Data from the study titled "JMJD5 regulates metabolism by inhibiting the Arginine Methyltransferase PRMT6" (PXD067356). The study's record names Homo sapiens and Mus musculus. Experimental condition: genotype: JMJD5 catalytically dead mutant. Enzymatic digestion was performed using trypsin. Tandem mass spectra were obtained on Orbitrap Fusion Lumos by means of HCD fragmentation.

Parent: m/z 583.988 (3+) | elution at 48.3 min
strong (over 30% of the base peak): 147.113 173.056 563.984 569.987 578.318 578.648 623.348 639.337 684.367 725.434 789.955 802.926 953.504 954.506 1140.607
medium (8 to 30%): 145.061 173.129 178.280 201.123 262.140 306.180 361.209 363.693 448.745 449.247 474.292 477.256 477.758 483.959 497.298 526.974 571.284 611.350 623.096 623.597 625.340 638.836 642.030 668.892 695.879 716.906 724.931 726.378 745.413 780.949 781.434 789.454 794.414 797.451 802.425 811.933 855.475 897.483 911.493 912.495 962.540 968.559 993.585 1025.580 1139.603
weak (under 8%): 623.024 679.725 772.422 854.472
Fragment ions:
y1	147.113
y2	262.140
y3	361.209
y4	474.292
y5	611.350
y5^2	306.180
y6	726.378
y6^2	363.693
y8^2	448.745
y9	953.504
y9^2	477.256
y13^2	724.931
y14^2	789.454
b1	173.056
b4	571.284
b5	684.367
b6	797.451
b7	854.472
b8	911.493
b10	1139.603
b11^2	638.836
b14^2	802.425
a1	145.061
precursor-17^3	578.318
y8^2 M+1	449.247
y9^2 M+1	477.758
b8 M+1	912.495
y9 M+1	954.506
Interpretation: [Carbamyl]-EELRLLGGLDHIVDK
How sure: 85%
Monoisotopic mass: 1748.9421 Da
Share of listed intensity explained: 41%
Cleavages seen: 13 of 14
Order not shown by the fragments: L3-R4